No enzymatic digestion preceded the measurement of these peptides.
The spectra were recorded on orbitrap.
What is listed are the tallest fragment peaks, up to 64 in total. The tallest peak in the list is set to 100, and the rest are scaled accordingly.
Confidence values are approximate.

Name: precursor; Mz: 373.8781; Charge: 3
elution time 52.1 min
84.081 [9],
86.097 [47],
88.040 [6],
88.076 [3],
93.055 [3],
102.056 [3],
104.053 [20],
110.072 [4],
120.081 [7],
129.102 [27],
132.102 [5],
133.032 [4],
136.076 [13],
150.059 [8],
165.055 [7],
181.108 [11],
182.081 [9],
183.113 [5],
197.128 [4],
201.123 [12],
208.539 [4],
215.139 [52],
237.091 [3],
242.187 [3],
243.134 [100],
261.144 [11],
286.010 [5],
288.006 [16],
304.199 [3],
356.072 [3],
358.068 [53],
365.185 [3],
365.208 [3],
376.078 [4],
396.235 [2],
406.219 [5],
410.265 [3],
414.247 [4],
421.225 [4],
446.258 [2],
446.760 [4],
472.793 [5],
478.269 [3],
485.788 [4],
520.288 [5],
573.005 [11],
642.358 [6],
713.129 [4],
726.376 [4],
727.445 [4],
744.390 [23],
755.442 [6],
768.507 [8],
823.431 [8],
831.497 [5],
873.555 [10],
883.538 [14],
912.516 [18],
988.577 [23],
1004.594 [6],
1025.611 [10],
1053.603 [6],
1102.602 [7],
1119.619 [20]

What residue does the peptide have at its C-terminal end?
M (methionine).

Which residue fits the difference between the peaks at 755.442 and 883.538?
The peaks are 128.096 apart, matching lysine (K) with residue mass 128.095.

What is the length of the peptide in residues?
The peptide is 9 residues long.

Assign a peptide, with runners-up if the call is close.
DLREKLKSM
Est. probability: 0.99

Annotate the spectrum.
imm K-NH3 84.08, imm L/I 86.10, a1 88.04, imm E 102.06, imm M 104.05, y1 150.06, a2 201.12, y2 237.09, y3 365.19, REK-H2O internal 396.24, REK internal 414.25, y7^2+ 446.26, y4 478.27, b8^2+ 485.79, b5 642.36, a6 727.45, b6 755.44, b7 883.54, y8 1004.59, p 1119.62

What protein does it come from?
RNA demethylase ALKBH5 (ALKBH5, Q6P6C2), residues 9 to 17.

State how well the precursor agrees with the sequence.
We calculate m/z 373.8779, so the error is +0.6 ppm.

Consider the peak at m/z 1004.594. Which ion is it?
The identity of the m/z 1004.594 peak is y8: the last 8 residues (LREKLKSM), charge 1+.

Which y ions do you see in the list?
y1, y2, y3, y4, y7 and y8.